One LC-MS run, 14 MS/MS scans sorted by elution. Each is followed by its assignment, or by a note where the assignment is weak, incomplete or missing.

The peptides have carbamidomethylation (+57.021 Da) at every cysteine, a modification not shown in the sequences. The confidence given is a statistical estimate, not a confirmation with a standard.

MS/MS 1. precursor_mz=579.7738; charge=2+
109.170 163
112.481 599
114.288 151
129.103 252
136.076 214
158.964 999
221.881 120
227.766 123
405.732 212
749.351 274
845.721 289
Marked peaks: -
Proposed sequence: unidentified
Neutral mass: 1157.533 Da

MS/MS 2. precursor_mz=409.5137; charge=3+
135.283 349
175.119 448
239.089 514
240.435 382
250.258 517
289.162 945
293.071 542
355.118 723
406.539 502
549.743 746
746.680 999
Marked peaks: 175.119 [y1], 289.162 [y2], 355.118 [b3]
Proposed sequence: CHGIEPEDNR
Match probability: 65%
Other contenders: something unlisted - 35%
Neutral mass: 1225.519 Da

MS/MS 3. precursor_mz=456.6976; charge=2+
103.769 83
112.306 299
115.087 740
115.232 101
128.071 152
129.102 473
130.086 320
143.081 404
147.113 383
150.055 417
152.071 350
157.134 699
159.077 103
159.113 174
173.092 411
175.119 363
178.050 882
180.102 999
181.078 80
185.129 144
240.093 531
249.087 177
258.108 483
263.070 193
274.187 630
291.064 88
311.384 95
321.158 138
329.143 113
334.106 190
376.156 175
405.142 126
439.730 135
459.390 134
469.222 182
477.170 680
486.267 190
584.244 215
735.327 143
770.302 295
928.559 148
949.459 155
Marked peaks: 175.119 [y1], 469.222 [y3], 584.244 [y4], 770.302 [y6], 143.081 [b2], 329.143 [b4], 321.158 [y2-17], 115.087 [a2]
Proposed sequence: AAADDMYR
Match probability: 65%
Other contenders: something unlisted - 35%
Neutral mass: 911.381 Da

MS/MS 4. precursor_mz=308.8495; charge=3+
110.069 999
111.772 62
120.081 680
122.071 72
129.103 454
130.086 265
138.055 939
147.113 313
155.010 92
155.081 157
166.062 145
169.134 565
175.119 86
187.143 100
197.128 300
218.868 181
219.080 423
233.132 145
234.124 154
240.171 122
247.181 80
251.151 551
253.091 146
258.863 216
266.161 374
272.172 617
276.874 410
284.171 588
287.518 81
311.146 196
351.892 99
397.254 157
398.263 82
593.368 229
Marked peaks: 147.113 [y1], 284.171 [y2], 397.254 [y3], 593.368 [y5], 219.080 [b2], 129.103 [y1-18], 130.086 [y1-17], 266.161 [y2-18], 155.081 [b2-64], 287.518 [p-64^3+], 110.069 [immonium H]
Proposed sequence: AM(ox)LPVLHK
Match probability: 85%
Other contenders: something unlisted - 15%
Mass error: +0.4 ppm; Explained intensity: 40%; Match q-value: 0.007; From protein: Protein translocase subunit SecA (secA, S6A909); Neutral mass: 923.527 Da

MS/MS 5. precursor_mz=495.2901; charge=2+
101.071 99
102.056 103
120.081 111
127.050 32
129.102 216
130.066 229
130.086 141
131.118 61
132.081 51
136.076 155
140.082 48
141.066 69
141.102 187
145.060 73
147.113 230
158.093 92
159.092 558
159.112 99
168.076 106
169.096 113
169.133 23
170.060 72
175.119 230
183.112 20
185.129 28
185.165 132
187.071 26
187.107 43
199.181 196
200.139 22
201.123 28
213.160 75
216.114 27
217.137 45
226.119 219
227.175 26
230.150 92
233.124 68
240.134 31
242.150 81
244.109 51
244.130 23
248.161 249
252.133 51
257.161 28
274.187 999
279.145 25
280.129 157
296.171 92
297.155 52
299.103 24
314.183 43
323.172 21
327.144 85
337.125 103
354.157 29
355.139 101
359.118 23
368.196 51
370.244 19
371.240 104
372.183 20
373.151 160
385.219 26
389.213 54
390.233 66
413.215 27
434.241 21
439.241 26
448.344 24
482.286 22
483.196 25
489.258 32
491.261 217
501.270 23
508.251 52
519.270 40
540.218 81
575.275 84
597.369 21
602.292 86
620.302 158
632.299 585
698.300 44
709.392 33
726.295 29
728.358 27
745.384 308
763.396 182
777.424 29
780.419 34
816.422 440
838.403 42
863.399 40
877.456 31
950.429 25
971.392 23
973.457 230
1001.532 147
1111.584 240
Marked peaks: -
Proposed sequence: unidentified
Neutral mass: 988.566 Da

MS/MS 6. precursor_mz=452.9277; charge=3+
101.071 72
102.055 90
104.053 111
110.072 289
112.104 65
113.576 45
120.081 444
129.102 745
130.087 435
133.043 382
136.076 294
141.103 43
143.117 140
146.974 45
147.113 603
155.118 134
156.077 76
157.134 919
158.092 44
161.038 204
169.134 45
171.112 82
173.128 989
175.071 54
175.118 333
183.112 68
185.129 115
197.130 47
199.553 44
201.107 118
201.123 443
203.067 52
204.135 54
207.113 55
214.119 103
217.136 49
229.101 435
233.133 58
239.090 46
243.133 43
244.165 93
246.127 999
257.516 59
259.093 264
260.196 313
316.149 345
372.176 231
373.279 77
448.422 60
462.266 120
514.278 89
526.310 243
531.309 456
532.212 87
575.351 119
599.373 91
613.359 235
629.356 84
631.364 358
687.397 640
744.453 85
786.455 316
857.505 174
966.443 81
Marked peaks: 175.118 [y1], 531.309 [y4], 687.397 [y6], 786.455 [y7], 857.505 [y8], 185.129 [b2], 158.092 [y1-17], 514.278 [y4-17], 613.359 [y5-17], 157.134 [a2], 244.165 [a3], 316.149 [int ISD], 104.053 [immonium M]
Proposed sequence: AISDIAVGVPMKR
Match probability: 90%
Mass error: +1.3 ppm; Explained intensity: 28%; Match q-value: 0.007; From protein: 3-oxoacyl-[acyl-carrier protein] reductase (fabG, S6A3A6); Neutral mass: 1355.761 Da

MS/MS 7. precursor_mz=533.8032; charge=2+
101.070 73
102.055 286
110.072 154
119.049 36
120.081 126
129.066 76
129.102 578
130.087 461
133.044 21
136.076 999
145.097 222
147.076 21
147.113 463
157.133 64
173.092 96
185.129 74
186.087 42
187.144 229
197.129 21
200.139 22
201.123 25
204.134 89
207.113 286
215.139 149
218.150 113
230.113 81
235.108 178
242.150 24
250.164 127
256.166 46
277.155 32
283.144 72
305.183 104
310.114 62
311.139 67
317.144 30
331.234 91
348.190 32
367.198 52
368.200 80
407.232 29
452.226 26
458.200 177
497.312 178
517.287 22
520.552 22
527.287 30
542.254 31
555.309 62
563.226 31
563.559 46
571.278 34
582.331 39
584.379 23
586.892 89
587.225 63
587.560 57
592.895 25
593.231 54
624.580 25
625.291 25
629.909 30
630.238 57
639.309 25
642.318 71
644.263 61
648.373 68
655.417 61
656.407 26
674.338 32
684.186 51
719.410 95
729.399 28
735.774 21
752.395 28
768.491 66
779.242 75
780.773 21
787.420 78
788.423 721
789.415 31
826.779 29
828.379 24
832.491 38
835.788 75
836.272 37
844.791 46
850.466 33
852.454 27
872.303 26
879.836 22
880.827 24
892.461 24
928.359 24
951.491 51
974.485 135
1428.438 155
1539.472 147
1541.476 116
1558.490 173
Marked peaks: 147.113 [y1], 407.232 [y3], 648.373 [y5], 719.410 [y6], 832.491 [y7], 235.108 [b2], 348.190 [b3], 129.102 [y1-18], 130.087 [y1-17], 584.379 [y5-64], 768.491 [y7-64], 207.113 [a2], 256.166 [int ALA], 101.070 [immonium Q], 136.076 [immonium Y]
Proposed sequence: YALALQM(ox)IK
Match probability: 65%
Other contenders: something unlisted - 35%
Neutral mass: 1065.592 Da

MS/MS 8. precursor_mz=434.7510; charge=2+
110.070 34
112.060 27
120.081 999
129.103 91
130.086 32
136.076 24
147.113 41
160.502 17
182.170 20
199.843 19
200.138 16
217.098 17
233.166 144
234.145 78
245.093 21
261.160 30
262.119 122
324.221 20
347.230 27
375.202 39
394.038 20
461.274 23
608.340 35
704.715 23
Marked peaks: 147.113 [y1], 234.145 [y2], 347.230 [y3], 461.274 [y4], 608.340 [y5], 261.160 [b2], 129.103 [y1-18], 130.086 [y1-17], 233.166 [a2], 262.119 [int FN], 375.202 [int LFN], 120.081 [immonium F]
Proposed sequence: FLFNLSK
Match probability: 90%
Mass error: +2.3 ppm; Explained intensity: 87%; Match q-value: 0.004; From protein: Uncharacterized protein (TPE_2102, S6A4N2); Neutral mass: 867.487 Da

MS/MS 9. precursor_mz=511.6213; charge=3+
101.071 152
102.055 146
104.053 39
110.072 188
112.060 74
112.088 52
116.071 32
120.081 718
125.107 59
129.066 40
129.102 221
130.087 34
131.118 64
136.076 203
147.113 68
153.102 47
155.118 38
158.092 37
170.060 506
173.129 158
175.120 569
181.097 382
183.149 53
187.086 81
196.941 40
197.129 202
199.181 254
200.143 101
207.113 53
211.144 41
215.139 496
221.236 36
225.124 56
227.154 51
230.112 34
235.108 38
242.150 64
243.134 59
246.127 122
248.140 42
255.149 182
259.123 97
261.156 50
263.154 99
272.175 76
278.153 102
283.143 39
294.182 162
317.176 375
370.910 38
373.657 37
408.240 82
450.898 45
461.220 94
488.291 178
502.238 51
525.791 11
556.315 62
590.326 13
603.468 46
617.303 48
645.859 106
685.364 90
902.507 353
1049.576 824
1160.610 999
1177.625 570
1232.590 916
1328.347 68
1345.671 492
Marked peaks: 175.120 [y1], 408.240 [y6^2+], 902.507 [y7], 1049.576 [y8], 1177.625 [y9], 645.859 [y10^2+], 243.134 [b2], 158.092 [y1-17], 556.315 [y4-17], 685.364 [y5-17], 1160.610 [y9-17], 225.124 [b2-18], 102.055 [a1], 215.139 [a2], 207.113 [int FS-28], 235.108 [int FS], 242.150 [int LQ], 101.071 [immonium Q], 112.088 [immonium R-17], 120.081 [immonium F]
Proposed sequence: ELLQFSIEEIRR
Match probability: 90%
Mass error: +4.1 ppm; Explained intensity: 46%; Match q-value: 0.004; From protein: DNA repair protein RecN (recN, S6A4F9); Neutral mass: 1531.842 Da

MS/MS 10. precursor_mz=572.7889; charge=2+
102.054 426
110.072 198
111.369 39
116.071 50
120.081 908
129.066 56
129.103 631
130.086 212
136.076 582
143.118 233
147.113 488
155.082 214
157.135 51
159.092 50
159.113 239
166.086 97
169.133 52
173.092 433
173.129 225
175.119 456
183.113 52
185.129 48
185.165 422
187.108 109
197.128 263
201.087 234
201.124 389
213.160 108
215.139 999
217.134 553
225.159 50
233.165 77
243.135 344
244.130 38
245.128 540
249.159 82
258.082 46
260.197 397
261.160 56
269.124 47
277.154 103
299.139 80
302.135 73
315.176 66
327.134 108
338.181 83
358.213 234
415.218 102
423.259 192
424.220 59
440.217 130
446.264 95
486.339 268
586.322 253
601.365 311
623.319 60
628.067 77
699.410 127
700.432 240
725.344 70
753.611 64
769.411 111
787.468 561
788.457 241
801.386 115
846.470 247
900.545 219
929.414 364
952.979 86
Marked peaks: -
Proposed sequence: not identified
Neutral mass: 1143.563 Da

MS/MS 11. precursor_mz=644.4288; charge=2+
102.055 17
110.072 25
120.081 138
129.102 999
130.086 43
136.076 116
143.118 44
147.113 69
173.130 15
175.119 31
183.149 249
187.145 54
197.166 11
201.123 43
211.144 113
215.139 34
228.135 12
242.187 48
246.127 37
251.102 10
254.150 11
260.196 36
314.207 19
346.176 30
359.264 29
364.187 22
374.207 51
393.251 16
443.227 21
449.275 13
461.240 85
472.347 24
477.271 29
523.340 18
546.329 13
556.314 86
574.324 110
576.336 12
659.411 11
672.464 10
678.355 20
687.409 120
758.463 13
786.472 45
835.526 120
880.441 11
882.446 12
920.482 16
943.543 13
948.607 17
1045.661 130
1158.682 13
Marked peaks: -
Proposed sequence: unknown
Neutral mass: 1286.843 Da
Some peaks fit a peptide that may have been co-isolated: IKPIYSLIVLK (2+), giving 147.113 [y1], 242.187 [b2], 260.196 [y2], 359.264 [y3], 472.347 [y4], 672.464 [y6], 835.526 [y7], 948.607 [y8], 1045.661 [y9]

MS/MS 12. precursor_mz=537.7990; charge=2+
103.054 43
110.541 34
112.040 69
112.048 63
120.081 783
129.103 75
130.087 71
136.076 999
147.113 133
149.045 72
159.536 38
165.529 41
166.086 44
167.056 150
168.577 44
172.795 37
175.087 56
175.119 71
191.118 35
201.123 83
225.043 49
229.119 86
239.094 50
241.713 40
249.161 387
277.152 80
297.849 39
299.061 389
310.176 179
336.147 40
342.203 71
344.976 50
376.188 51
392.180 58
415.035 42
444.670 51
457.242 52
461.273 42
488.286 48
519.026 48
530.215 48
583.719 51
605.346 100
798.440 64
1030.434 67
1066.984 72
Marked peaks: 147.113 [y1], 310.176 [y2], 457.242 [y3], 798.440 [y6], 277.152 [b2], 129.103 [y1-18], 130.087 [y1-17], 249.161 [a2], 201.123 [int ID-28], 229.119 [int ID], 342.203 [int IDI], 376.188 [int DIF], 392.180 [int YID], 120.081 [immonium F], 136.076 [immonium Y]
Proposed sequence: LYIDIFYK
Match probability: 55%
Other contenders: something unlisted - 45%
Neutral mass: 1073.583 Da

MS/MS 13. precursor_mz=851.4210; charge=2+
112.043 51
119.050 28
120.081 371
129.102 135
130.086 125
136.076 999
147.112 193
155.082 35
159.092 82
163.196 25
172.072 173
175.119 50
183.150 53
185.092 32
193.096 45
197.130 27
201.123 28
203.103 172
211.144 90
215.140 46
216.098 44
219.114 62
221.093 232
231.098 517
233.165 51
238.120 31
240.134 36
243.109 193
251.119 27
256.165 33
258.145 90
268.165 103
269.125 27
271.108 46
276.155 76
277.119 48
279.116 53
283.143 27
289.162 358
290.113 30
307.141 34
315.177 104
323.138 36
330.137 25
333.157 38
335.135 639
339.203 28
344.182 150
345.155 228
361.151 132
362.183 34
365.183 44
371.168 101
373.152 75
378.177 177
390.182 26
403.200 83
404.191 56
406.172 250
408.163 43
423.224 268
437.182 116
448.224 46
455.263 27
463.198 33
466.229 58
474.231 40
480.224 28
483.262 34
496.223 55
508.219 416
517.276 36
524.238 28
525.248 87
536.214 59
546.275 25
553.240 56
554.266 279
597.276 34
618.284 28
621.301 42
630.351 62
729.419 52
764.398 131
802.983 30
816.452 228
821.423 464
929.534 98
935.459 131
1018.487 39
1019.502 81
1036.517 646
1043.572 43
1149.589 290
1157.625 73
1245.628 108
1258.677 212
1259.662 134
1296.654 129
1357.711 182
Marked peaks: -
Proposed sequence: unassigned
Neutral mass: 1700.827 Da
Some peaks fit a peptide that may have been co-isolated: TEIVTNNISVLLDGGR (2+), giving 175.119 [y1], 231.098 [b2], 289.162 [y3], 344.182 [b3], 404.191 [y4], 517.276 [y5], 816.452 [y8], 1157.625 [y11], 1258.677 [y12]

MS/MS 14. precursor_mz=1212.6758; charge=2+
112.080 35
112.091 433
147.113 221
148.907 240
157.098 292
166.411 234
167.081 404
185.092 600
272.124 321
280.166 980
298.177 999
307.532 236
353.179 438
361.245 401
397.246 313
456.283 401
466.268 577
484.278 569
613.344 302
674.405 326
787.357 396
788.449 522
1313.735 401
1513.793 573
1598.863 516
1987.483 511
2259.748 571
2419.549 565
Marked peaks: 147.113 [y1], 361.245 [y3], 674.405 [y6], 788.449 [y7], 1313.735 [y12], 484.278 [b5], 353.179 [b4-18], 466.268 [b5-18], 456.283 [a5], 272.124 [int SPS], 280.166 [int PSL-18], 298.177 [int PSL], 397.246 [int PSLV]
Proposed sequence: VSPSLVLNTEAGNQIINLAETLK
Match probability: 90%
Mass error: +4.1 ppm; Explained intensity: 52%; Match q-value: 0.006; From protein: HTH cro/C1-type domain-containing protein (TPE_0978, S6A8A2); Neutral mass: 2423.337 Da

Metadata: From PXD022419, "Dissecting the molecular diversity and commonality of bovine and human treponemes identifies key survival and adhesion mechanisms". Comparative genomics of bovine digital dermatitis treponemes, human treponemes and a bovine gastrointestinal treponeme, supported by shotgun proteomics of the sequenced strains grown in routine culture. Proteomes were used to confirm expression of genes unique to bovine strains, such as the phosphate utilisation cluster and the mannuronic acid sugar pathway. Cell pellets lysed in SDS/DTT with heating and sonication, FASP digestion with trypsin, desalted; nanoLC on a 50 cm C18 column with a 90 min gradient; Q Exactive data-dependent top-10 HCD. Cleaved with trypsin. Instrument of acquisition: Q Exactive.